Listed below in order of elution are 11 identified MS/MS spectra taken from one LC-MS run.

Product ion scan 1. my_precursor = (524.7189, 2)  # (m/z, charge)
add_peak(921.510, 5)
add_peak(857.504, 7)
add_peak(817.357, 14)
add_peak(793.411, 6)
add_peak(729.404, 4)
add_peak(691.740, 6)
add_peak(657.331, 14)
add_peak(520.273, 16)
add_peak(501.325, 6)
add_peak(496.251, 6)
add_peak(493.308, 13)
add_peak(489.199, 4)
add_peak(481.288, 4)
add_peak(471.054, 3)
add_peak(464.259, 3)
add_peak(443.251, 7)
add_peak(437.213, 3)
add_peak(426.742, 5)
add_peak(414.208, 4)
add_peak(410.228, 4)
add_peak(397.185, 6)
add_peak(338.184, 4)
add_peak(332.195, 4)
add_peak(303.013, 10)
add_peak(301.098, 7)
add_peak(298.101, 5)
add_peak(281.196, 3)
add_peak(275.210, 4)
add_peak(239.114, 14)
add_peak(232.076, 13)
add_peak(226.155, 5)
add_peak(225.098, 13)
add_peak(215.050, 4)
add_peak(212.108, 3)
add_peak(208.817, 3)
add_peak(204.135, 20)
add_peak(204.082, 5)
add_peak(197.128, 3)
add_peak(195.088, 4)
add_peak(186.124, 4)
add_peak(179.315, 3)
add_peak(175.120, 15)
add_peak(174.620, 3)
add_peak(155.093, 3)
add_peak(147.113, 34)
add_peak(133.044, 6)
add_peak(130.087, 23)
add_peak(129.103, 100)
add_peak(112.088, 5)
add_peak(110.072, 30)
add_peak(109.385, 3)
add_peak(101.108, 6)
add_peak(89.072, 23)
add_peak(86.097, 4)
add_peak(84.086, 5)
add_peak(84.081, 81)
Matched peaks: 84.081 immonium K-NH3, 101.108 immonium K, 110.072 immonium H, 129.103 y1-H2O, 130.087 y1-NH3, 133.044 immonium C(cam), 147.113 y1, 186.124 y2-H2O, 204.082 a2, 204.135 y2, 232.076 b2, 332.195 y4, 489.199 y9++, 520.273 y6, 657.331 y7, 817.357 y8
Candidate: AC[+57.0215]C[+57.0215]HSTGAGK, almost certain, 99%
Molecular formula: C39H65N15O15S2; Matched intensity: 61%; From protein: Kinesin-like protein KIF20A (KIF20A, O95235); Protein's organism: Homo sapiens

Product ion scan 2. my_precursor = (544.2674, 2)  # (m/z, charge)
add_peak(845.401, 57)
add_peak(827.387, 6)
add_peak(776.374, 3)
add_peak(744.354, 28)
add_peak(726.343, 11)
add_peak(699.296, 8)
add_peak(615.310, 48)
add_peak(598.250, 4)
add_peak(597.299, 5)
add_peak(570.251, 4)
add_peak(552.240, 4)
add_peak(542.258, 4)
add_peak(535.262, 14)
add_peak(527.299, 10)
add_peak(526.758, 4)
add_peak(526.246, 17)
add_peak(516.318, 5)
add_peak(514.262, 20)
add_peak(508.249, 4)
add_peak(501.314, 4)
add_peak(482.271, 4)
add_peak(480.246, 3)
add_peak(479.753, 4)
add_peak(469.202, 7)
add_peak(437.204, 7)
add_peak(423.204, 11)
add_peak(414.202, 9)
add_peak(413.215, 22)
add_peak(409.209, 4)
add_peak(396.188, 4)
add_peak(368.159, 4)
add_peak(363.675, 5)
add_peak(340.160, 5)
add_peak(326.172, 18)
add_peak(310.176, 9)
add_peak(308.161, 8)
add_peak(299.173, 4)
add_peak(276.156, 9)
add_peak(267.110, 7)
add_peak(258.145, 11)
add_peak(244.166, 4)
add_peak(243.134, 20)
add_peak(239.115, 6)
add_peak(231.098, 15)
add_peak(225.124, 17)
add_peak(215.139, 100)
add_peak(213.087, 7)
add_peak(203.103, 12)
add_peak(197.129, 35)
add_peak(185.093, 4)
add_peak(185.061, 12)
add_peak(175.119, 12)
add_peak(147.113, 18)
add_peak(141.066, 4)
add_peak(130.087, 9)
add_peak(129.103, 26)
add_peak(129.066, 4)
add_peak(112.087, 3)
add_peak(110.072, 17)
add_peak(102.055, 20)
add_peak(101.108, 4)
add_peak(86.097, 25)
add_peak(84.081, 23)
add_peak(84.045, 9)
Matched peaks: 84.045 immonium E-H2O, 84.081 immonium K-NH3, 86.097 immonium L/I, 101.108 immonium K, 102.055 a1, 110.072 immonium H, 129.103 y1-H2O, 130.087 y1-NH3, 147.113 y1, 185.093 TT-H2O internal, 203.103 TT internal, 213.087 TE-H2O internal, 215.139 a2, 225.124 b2-H2O, 231.098 TE internal, 239.115 TH internal, 243.134 b2, 258.145 y2-H2O, 267.110 HE internal, 276.156 y2, 308.161 y5++, 326.172 b3-H2O, 340.160 TTH internal, 363.675 y6-H2O++, 368.159 THE internal, 396.188 y3-NH3, 413.215 y3, 414.202 y7-H2O++, 423.204 y7++, 469.202 ETTH internal, 514.262 y4, 535.262 p-H2O++, 597.299 y5-H2O, 615.310 y5, 726.343 y6-H2O, 744.354 y6, 827.387 y7-H2O, 845.401 y7
Candidate: ELTETTHEK, almost certain, 99%
Molecular formula: C45H74N12O19; Matched intensity: 78%; From protein: Protein bicaudal D homolog 1 (BICD1, Q96G01); Protein's organism: Homo sapiens

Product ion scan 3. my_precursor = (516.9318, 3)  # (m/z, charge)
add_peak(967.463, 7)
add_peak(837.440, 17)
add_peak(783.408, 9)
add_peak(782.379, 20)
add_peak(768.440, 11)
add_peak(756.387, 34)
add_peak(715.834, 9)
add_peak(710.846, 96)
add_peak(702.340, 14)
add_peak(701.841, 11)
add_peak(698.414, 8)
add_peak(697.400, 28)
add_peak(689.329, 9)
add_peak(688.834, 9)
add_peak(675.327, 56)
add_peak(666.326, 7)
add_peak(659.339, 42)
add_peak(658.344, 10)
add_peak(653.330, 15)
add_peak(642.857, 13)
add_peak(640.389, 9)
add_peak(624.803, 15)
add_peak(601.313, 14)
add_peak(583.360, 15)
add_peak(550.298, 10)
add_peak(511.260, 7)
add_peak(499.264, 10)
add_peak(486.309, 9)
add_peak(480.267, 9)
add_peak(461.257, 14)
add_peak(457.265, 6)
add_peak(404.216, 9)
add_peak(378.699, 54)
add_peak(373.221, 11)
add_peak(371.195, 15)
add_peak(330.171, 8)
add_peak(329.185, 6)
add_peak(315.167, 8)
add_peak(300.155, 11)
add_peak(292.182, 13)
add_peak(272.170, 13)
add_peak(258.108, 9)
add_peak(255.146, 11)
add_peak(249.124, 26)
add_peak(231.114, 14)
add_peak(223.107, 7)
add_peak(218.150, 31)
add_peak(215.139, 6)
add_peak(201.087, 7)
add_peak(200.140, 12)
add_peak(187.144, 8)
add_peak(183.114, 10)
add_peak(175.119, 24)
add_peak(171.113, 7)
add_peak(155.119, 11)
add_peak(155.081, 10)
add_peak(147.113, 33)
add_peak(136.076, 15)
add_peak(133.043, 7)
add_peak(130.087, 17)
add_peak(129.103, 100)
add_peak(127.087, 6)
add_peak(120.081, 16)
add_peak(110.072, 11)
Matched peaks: 120.081 immonium F, 133.043 immonium C(cam), 175.119 y1, 183.114 b2-NH3, 200.140 b2, 255.146 y2-NH3, 272.170 y2, 371.195 b4-NH3, 373.221 y3, 511.260 p-NH3+++, 601.313 y5, 624.803 y10++, 666.326 y11-H2O++, 675.327 y11++, 701.841 y12-H2O++, 702.340 y12-H2O++ 13C, 710.846 y12++, 837.440 y7-NH3
Candidate: KATSC[+57.0215]FPRPMTPR, almost certain, 99%
Molecular formula: C66H109N21O18S2; Matched intensity: 33%; From protein: Nuclear mitotic apparatus protein 1 (NUMA1, Q14980); Protein's organism: Homo sapiens

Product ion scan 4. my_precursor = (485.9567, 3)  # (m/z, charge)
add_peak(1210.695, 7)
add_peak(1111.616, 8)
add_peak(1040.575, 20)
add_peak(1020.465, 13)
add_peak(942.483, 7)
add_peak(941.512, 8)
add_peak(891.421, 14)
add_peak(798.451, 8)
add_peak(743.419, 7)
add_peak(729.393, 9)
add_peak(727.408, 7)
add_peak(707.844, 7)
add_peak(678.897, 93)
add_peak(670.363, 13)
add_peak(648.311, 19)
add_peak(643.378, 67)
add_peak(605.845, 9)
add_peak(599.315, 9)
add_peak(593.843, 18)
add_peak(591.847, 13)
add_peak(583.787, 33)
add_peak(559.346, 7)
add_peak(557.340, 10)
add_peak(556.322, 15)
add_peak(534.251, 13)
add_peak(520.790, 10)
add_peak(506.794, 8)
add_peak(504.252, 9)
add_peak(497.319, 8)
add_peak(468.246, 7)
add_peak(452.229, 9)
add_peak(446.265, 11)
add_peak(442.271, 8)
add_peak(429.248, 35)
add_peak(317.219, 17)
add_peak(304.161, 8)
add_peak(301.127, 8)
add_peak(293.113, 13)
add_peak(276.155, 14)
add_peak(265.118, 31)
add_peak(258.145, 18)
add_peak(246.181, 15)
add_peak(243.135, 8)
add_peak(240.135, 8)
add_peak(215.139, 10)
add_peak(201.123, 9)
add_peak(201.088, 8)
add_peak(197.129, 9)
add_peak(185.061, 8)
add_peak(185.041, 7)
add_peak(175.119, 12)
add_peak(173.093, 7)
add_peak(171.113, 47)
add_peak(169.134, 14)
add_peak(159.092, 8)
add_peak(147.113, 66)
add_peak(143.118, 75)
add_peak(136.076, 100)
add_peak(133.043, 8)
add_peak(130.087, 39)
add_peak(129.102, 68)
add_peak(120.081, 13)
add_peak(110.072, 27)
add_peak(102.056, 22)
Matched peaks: 102.056 immonium E, 129.102 y1-H2O, 130.087 y1-NH3, 143.118 a2, 147.113 y1, 171.113 b2, 246.181 y2, 317.219 y3, 446.265 y4, 559.346 y5, 593.843 y10++, 605.845 b11++, 643.378 y11++, 678.897 y12++
Candidate: VAVVREDKLEAVK, almost certain, 99%
Molecular formula: C64H114N18O20; Matched intensity: 45%; From protein: DNA polymerase delta subunit 3 (POLD3, Q15054); Protein's organism: Homo sapiens

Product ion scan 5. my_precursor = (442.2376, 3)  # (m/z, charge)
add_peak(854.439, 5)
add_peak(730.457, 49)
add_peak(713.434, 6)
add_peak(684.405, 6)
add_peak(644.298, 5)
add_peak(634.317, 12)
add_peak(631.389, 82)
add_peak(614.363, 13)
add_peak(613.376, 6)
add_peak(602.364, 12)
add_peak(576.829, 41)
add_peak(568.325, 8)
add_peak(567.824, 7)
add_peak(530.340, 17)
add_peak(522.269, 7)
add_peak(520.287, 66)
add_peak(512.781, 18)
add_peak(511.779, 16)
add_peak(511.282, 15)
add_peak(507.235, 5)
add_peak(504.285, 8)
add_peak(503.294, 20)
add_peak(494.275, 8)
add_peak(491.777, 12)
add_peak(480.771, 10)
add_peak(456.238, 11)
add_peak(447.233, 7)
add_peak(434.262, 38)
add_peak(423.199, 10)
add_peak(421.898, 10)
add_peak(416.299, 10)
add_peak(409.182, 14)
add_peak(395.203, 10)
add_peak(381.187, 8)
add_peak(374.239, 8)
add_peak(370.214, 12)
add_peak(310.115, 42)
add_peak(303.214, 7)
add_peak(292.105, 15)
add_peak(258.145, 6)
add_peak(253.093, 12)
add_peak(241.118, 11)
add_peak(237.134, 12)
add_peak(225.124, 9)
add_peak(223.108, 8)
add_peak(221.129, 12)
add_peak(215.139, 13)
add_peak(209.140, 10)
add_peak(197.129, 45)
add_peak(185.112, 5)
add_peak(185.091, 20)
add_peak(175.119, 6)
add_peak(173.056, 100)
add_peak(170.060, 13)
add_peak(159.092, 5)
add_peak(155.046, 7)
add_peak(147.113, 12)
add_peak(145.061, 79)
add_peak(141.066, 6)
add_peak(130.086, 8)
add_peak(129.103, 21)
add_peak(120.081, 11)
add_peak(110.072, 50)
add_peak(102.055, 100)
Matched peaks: 102.055 immonium E, 110.072 immonium H, 129.103 y1-H2O, 130.086 y1-NH3, 145.061 a1, 147.113 y1, 173.056 b1, 209.140 HV-CO internal, 237.134 HV internal, 253.093 DH internal, 258.145 a2, 303.214 y2, 310.115 GDH internal, 409.182 GDHV internal, 416.299 y3, 423.199 LGDH internal, 434.262 y7++, 491.777 y8++, 511.282 y9-H2O++, 511.779 y9-NH3++, 520.287 y9++, 530.340 y4, 567.824 y10-H2O++, 568.325 y10-H2O++ 13C, 576.829 y10++, 613.376 y5-H2O, 614.363 y5-NH3, 631.389 y5, 713.434 y6-NH3, 730.457 y6
Candidate: [+43.0058]-ELGDHVTNLRK, almost certain, 99%
Molecular formula: C55H93N19O19; Matched intensity: 70%; From protein: Ferritin heavy chain (FTH1, P02794); Protein's organism: Homo sapiens

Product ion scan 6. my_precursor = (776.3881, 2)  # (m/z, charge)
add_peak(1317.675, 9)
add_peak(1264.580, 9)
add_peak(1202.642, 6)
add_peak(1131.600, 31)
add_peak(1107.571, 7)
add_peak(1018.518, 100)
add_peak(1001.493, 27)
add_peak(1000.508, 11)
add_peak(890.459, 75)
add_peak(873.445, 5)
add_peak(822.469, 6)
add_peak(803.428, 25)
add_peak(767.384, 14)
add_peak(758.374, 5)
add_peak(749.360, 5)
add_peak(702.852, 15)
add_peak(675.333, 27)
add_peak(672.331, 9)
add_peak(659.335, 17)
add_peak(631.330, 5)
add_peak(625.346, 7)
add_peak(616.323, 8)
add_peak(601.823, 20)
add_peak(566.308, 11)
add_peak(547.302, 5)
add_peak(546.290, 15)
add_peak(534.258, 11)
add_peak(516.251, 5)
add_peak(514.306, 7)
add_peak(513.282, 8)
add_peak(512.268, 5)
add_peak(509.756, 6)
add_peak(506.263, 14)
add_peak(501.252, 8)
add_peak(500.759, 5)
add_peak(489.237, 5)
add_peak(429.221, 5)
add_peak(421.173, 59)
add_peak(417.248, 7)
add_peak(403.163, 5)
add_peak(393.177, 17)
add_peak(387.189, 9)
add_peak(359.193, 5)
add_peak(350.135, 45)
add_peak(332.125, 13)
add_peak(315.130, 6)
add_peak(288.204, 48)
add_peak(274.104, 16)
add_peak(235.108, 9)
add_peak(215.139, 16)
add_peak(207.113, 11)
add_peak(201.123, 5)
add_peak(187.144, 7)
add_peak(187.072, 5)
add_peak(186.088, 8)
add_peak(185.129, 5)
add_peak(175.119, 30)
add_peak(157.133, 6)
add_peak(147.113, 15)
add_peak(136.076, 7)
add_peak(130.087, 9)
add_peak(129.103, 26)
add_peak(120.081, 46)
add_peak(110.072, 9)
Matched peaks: 120.081 immonium F, 157.133 AI-CO internal, 175.119 y1, 185.129 AI internal, 187.072 DA internal, 207.113 a2, 235.108 b2, 274.104 SDA internal, 288.204 y2, 332.125 b3-H2O, 350.135 b3, 387.189 KEE internal, 393.177 a4, 403.163 b4-H2O, 417.248 y3, 421.173 b4, 500.759 y8-H2O++, 501.252 y8-NH3++, 506.263 a5, 509.756 y8++, 516.251 b5-H2O, 534.258 b5, 546.290 y4, 566.308 y9++, 601.823 y10++, 659.335 y11++, 675.333 y5, 702.852 y12++, 767.384 p-H2O++, 803.428 y6, 873.445 y7-NH3, 890.459 y7, 1000.508 y8-H2O, 1001.493 y8-NH3, 1018.518 y8, 1131.600 y9, 1202.642 y10, 1264.580 b11, 1317.675 y11
Candidate: FSDAIQSKEEEIR, almost certain, 99%
Molecular formula: C66H106N18O25; Matched intensity: 80%; From protein: Golgin subfamily B member 1 (GOLGB1, Q14789); Protein's organism: Homo sapiens

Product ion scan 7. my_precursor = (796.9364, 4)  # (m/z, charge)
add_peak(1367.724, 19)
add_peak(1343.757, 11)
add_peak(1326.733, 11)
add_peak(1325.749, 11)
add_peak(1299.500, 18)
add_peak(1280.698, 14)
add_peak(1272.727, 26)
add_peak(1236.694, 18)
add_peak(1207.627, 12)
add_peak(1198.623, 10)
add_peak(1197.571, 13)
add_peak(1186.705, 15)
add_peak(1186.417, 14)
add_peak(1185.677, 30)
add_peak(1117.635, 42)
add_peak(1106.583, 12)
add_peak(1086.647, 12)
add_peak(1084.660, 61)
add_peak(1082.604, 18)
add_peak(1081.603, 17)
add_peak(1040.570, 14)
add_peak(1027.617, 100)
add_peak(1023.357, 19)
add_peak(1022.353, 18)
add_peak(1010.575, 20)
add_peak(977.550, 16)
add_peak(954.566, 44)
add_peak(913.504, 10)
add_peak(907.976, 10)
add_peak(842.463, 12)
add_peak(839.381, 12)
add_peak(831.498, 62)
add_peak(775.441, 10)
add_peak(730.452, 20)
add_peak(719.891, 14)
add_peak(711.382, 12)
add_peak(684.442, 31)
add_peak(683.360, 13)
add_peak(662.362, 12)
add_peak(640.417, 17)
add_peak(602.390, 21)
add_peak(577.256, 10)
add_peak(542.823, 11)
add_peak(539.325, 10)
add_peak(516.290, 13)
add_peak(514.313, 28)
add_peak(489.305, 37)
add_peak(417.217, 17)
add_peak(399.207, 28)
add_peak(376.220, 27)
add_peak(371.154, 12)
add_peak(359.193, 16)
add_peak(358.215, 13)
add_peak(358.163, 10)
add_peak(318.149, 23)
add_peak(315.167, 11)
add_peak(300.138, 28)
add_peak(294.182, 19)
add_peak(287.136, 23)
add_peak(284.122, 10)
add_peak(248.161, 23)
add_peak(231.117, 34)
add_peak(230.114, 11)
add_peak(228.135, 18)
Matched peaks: 228.135 VQ internal, 230.114 QT internal, 231.117 b2, 248.161 y2, 287.136 TGQ internal, 300.138 b3-H2O, 318.149 b3, 359.193 y3-NH3, 376.220 y3, 399.207 b4-H2O, 417.217 b4, 489.305 y4, 514.313 y9++, 516.290 b5, 542.823 y10++, 602.390 y5, 719.891 b14-H2O++, 730.452 y6, 831.498 y7, 1027.617 y9, 1185.677 y11, 1272.727 y12, 1280.698 b12-H2O, 1325.749 y13-H2O, 1326.733 y13-NH3, 1343.757 y13
Candidate: VMSVVQTKPVQTSAVTGQASTGPVTQIIQTK, almost certain, 99%
Molecular formula: C137H238N38O46S; Matched intensity: 50%; From protein: Host cell factor 1 (HCFC1, P51610); Protein's organism: Homo sapiens

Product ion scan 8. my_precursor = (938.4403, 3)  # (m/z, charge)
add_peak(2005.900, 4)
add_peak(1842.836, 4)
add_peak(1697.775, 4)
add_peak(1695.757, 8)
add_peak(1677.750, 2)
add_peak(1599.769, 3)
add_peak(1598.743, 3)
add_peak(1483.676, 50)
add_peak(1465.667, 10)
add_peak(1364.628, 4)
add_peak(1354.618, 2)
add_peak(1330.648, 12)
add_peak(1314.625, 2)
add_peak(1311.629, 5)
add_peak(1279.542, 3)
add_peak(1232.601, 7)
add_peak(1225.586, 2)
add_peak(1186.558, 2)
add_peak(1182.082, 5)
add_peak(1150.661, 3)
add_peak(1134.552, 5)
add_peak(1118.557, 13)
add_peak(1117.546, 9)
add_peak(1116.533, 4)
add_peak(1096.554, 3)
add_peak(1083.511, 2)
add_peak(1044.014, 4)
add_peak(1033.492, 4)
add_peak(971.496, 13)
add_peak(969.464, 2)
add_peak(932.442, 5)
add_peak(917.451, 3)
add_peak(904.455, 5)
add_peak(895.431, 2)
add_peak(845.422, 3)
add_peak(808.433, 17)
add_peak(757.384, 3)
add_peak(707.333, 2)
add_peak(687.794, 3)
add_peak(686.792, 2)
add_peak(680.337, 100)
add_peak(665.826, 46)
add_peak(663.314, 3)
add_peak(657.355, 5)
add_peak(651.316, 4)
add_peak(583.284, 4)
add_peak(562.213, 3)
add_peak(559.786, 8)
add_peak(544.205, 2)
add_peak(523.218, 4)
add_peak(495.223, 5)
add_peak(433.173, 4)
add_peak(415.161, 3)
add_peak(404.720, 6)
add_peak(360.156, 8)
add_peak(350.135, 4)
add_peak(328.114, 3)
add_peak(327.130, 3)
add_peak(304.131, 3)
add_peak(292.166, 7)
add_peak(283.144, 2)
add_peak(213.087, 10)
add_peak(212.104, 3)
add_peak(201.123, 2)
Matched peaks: 201.123 SL internal, 213.087 DP internal, 283.144 y5-H2O++, 292.166 YK internal, 328.114 DPD internal, 350.135 b3, 360.156 PDF internal, 404.720 y7++, 433.173 b4-H2O, 523.218 PDFY internal, 559.786 y9++, 562.213 b5-H2O, 583.284 y5, 651.316 PDFYK internal, 663.314 y6-NH3, 665.826 y11++, 680.337 y6, 808.433 y7, 895.431 y23+++, 932.442 p-H2O+++, 971.496 y8, 1044.014 y18++, 1083.511 b9, 1117.546 y19++, 1118.557 y9, 1182.082 y20++, 1232.601 y21++, 1311.629 b11, 1330.648 y11, 1465.667 b13-H2O, 1483.676 b13, 1677.750 b15-H2O, 1695.757 b15, 1842.836 b16, 2005.900 b17
Candidate: EGYTEFSLRVEGDPDFYKPGTSYR, almost certain, 99%
Molecular formula: C127H181N31O42; Matched intensity: 81%; From protein: Spondin-1 (SPON1, Q9HCB6); Protein's organism: Homo sapiens

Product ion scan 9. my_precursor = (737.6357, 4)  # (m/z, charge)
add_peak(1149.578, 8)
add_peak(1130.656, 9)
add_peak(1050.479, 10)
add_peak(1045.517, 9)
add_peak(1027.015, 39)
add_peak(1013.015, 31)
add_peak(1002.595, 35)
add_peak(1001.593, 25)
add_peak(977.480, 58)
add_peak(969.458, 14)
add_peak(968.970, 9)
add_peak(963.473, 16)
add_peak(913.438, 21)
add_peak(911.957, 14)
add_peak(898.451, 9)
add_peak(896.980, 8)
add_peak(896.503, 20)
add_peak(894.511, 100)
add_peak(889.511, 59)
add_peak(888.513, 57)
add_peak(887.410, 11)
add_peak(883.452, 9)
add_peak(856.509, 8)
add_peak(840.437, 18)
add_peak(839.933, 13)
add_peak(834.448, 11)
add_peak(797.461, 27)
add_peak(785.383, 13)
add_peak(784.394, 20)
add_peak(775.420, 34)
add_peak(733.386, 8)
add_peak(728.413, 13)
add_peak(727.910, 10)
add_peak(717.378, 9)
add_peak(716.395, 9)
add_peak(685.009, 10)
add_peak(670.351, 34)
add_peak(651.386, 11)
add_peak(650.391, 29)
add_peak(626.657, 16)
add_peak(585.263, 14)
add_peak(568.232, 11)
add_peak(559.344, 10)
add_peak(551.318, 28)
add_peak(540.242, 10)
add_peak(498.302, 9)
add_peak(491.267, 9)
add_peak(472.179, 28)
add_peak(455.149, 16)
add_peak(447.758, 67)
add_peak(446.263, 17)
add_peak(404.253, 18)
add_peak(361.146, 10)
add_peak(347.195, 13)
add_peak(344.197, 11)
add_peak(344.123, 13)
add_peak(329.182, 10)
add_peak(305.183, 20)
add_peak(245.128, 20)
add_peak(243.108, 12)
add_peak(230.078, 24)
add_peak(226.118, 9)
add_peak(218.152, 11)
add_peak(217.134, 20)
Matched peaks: 217.134 PF-CO internal, 230.078 DN internal, 245.128 PF internal, 305.183 y3, 344.197 VPF internal, 404.253 y4, 447.758 y8++, 491.267 PFVF internal, 498.302 b4, 551.318 y5, 650.391 y6, 670.351 b6, 685.009 b18+++, 784.394 b7, 797.461 y7, 839.933 y15++, 840.437 y15++ 13C, 883.452 b15++, 894.511 y8, 911.957 b16++, 913.438 b8, 968.970 b17-NH3++, 977.480 b17++, 1027.015 b18++
Candidate: VRIEGDNENKLPREDGMVPFVFVGTK picked at isotope +1, highly likely, 90%
Molecular formula: C130H208N36O40S; Matched intensity: 49%; From protein: RNA-binding protein FXR1 (FXR1, P51114); Protein's organism: Homo sapiens

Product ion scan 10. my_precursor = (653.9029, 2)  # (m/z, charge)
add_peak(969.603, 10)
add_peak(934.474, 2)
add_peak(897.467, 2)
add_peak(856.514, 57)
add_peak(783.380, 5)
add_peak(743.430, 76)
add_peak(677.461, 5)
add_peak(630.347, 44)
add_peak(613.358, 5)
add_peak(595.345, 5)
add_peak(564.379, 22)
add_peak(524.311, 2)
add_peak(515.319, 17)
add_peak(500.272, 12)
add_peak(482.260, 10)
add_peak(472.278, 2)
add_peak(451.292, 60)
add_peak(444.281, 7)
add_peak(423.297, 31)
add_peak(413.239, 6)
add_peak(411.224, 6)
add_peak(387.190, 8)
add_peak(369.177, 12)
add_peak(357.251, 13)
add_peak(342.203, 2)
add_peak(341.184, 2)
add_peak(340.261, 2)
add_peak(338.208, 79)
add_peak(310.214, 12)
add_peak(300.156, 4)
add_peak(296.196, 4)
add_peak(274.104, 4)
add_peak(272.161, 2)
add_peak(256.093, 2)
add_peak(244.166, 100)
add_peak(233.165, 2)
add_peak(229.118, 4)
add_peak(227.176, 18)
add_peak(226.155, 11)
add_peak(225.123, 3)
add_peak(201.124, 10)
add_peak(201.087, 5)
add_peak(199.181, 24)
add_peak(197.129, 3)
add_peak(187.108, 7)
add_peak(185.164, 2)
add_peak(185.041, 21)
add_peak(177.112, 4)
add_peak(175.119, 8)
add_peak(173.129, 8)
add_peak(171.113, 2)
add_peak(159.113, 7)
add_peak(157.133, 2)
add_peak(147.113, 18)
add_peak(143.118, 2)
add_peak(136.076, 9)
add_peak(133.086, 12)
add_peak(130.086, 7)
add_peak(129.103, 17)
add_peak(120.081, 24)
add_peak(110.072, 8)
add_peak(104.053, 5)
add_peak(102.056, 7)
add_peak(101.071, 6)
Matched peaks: 101.071 immonium Q, 129.103 y1-H2O, 130.086 y1-NH3, 147.113 y1, 173.129 SL-CO internal, 197.129 a2, 199.181 LL-CO internal, 201.124 SL internal, 225.123 b2, 226.155 y2-H2O, 227.176 LL internal, 229.118 LD internal, 244.166 y2, 256.093 DAS-H2O internal, 272.161 ASL internal, 274.104 DAS internal, 300.156 LDA internal, 310.214 a3, 338.208 b3, 340.261 LLL internal, 342.203 LLD internal, 357.251 y3, 387.190 LDAS internal, 413.239 LLDA internal, 423.297 a4, 444.281 y4, 451.292 b4, 515.319 y5, 564.379 b5, 630.347 y6, 677.461 b6, 743.430 y7, 856.514 y8, 969.603 y9
Candidate: [-17.0265]-QLLLLLDASLPK, almost certain, 99%
Molecular formula: C62H107N13O17; Matched intensity: 78%; From protein: TPR and ankyrin repeat-containing protein 1 (TRANK1, O15050); Protein's organism: Homo sapiens

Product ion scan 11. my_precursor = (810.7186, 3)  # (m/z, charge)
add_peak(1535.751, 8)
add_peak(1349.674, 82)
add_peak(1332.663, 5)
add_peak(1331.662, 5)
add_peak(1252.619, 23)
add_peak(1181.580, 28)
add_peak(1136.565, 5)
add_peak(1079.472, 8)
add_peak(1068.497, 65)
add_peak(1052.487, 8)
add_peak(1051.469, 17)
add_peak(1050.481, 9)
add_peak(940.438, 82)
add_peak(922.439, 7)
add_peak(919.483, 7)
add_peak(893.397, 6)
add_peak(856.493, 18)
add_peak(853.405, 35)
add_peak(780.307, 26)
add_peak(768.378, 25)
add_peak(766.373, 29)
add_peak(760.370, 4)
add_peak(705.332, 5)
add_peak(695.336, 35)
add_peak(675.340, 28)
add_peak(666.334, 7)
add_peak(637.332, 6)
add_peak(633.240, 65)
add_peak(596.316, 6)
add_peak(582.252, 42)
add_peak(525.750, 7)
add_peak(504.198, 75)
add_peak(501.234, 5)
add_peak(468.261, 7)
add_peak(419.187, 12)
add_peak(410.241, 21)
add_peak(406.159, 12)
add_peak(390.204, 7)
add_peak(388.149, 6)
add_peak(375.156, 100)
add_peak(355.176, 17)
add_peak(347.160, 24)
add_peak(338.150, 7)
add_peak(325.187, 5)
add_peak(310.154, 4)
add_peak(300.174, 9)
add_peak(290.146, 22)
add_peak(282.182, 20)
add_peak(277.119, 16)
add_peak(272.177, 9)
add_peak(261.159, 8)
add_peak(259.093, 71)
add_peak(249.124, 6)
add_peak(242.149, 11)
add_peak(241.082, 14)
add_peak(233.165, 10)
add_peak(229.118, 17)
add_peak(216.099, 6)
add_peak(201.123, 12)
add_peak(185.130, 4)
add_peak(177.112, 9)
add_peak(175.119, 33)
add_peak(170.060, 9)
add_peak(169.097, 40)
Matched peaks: 169.097 PA internal, 175.119 y1, 185.130 AI internal, 201.123 VE-CO internal, 216.099 QS internal, 229.118 VE internal, 233.165 FI-CO internal, 241.082 EE-H2O internal, 242.149 IQ internal, 249.124 a2, 259.093 EE internal, 261.159 FI internal, 272.177 IW-CO internal, 277.119 b2, 282.182 PAI internal, 290.146 y2, 300.174 IW internal, 355.176 WPA internal, 388.149 EEF-H2O internal, 390.204 EFI internal, 406.159 EEF internal, 410.241 PAIQ internal, 419.187 y3, 468.261 IWPA internal, 525.750 y9-H2O++, 582.252 y4, 666.334 y12-H2O++, 675.340 y12++, 695.336 y5, 766.373 y6, 768.378 y13++, 853.405 y7, 940.438 y8, 1050.481 y9-H2O, 1051.469 y9-NH3, 1068.497 y9, 1181.580 y10, 1252.619 y11, 1331.662 y12-H2O, 1332.663 y12-H2O 13C, 1349.674 y12, 1535.751 y13
Candidate: EFVEEFIWPAIQSSALYEDR picked at isotope +1, highly likely, 90%
Molecular formula: C113H161N25O35; Matched intensity: 69%; From protein: Argininosuccinate synthase (ASS1, P00966); Protein's organism: Homo sapiens

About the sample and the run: The sample analysed here came from Homo sapiens. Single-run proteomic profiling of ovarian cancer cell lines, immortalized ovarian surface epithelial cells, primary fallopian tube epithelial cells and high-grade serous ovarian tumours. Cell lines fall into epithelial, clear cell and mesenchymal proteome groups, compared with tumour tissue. Sample conditions: material: high-grade serous ovarian tumour tissue; clinical group: high-grade serous ovarian cancer. Proteolysis: trypsin. Fragmentation mode: HCD.